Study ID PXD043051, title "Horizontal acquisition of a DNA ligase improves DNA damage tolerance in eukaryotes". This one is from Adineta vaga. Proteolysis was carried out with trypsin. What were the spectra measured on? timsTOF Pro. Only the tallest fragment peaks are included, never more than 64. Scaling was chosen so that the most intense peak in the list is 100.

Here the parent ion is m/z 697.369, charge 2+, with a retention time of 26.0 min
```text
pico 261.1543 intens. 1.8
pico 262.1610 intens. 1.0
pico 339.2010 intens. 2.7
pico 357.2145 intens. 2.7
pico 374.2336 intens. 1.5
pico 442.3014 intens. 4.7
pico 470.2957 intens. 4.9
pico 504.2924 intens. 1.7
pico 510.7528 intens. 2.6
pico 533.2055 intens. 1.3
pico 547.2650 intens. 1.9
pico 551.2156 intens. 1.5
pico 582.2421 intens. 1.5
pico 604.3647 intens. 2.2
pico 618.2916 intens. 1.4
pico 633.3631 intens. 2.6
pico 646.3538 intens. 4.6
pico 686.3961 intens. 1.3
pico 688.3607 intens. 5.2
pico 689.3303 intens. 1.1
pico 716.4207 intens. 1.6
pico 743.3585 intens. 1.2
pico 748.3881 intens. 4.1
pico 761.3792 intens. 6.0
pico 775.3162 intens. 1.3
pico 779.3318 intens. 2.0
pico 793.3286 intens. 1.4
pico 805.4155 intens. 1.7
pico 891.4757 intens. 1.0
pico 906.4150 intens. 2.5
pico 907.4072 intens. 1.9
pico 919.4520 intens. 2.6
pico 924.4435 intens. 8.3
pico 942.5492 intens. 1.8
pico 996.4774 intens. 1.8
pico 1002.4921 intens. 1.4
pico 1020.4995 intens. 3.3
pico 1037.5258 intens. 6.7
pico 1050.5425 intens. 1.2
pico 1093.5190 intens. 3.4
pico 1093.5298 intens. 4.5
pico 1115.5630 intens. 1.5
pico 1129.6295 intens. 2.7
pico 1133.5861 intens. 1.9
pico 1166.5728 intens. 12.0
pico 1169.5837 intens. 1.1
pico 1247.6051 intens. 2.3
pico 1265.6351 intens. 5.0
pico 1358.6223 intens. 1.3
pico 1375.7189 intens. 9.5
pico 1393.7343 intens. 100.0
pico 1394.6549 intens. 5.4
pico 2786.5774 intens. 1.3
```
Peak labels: y2 +NK 261.15, y3 +L 374.23, y6 +GNT 646.35, y7 +D 761.38, y8 +Y 924.44, y9 +I 1037.53, y10 +E 1166.57, y11 +V 1265.64, b3 +KVE 357.21, b4 +I 470.30, b5 +Y 633.36, b6 +D 748.39, b7 +G 805.42, b8 +N 919.45, b9 +T 1020.50, b9++ 510.75, b10 +L 1133.59, y7-H2O 743.36, y8-NH3 907.41, b3-H2O 339.20, b9-H2O 1002.49, b10-H2O 1115.56, a4 442.30, parent-H2O++ 688.36, parent 1393.73
Leading candidate: KVEIYDGNTLNK
How sure: 99%
Mods: none | Molecular formula: C61H100N16O21 | Calculated monoisotopic mass: 1392.7249 Da | Intensity explained: 76% | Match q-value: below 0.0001 | Observed mass: 1392.723 Da